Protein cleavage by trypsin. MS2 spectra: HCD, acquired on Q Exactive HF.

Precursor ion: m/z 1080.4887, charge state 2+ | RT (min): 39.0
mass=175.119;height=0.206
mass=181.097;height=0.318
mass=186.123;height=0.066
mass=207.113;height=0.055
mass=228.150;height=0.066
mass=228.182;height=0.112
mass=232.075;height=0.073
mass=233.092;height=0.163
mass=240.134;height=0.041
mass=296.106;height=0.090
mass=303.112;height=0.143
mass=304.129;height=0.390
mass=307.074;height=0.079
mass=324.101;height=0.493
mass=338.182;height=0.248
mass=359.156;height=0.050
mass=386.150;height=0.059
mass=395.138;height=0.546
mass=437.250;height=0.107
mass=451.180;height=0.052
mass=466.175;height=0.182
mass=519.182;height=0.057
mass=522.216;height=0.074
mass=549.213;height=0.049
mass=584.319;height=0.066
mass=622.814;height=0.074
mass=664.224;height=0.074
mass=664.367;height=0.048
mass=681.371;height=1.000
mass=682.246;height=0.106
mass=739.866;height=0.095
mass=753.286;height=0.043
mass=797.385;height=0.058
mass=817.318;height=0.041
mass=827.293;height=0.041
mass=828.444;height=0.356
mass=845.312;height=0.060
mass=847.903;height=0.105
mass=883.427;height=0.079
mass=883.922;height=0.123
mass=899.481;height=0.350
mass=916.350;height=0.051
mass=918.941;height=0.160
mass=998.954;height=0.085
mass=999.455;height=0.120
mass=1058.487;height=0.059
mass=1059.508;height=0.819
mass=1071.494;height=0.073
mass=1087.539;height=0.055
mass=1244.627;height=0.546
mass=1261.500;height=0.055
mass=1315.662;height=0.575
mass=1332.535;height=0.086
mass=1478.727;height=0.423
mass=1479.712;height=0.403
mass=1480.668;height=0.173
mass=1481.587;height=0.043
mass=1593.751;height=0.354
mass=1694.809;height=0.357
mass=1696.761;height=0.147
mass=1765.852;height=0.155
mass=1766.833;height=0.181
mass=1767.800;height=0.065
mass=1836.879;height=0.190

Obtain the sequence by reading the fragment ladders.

Given a precursor m/z of 1080.4887 and a charge of 2+, the neutral mass equals 2158.963 Da.

y ladder as read from the C-terminus, with water plus a proton (19.018) as the base:
y1 175.119: +156.101 = R
y2 338.182: +163.063 = Y
y3 437.250: +99.068 = V
y4 584.319: +147.069 = F
y5 681.371: +97.052 = P
y6 828.444: +147.073 = F
y7 899.481: +71.037 = A
y8 1059.508: +160.027 = C(+57.02)
y9 1244.627: +185.119 = K(+57.02)
y10 1315.662: +71.035 = A
y11 1478.727: +163.065 = Y
y12 1593.751: +115.024 = D
y13 1694.809: +101.058 = T
y14 1765.852: +71.043 = A
y15 1836.879: +71.027 = A
MH+ minus the last y ion: 323.09 = tentatively C(+57.02) + Y, order unknown

Take a proton (1.007) as the start and read the b series from the N-terminus:
b2 324.101: +323.094 = tentatively C(+57.02) + Y, order unknown
b3 395.138: +71.037 = A
b4 466.175: +71.037 = A
b6 682.246: +216.071 = tentatively D + T, or E + S, order unknown
b7 845.312: +163.066 = Y
b8 916.350: +71.038 = A
b? 1261.500: +345.150 = residues not identified by this step
b? 1332.535: +71.035 = A

These steps get as far as [323.094]AATDYAK(+57.02)C(+57.02)AFPFVYR, leaving the gaps open.

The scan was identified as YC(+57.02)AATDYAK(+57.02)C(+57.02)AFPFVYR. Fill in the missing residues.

Gap 323.094 -> YC(+57.02) (323.094)
Total: 2158.960 Da calculated, 2158.963 Da from the precursor.

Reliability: fairly confident, 90%
Peak annotations:
ion	m/z
y1 +R	175.119
y2 +Y	338.182
y3 +V	437.250
y4 +F	584.319
y5 +P	681.371
y6 +F	828.444
y7 +A	899.481
y8 +C(+57.02)	1059.508
y9 +K(+57.02)	1244.627
y9(2+)	622.814
y10 +A	1315.662
y11 +Y	1478.727
y11(2+)	739.866
y12 +D	1593.751
y12(2+)	797.385
y13 +T	1694.809
y13(2+)	847.903
y14 +A	1765.852
y14(2+)	883.427
y15 +A	1836.879
y15(2+)	918.941
y16(2+) +C(+57.02)	998.954
b2 +YC(+57.02)	324.101
b3 +A	395.138
b4 +A	466.175
b6 +TD	682.246
b7 +Y	845.312
b8 +A	916.350
b10 +K(+57.02)C(+57.02)	1261.500
b11 +A	1332.535
b5-H2O	549.213
a2	296.106
a7	817.318
int(C(+57.02)A)	232.075
int(C(+57.02)AA)	303.112
int(AATD)	359.156
int(ATDY)	451.180
y14(2+)+i	883.922
y16(2+)+i	999.455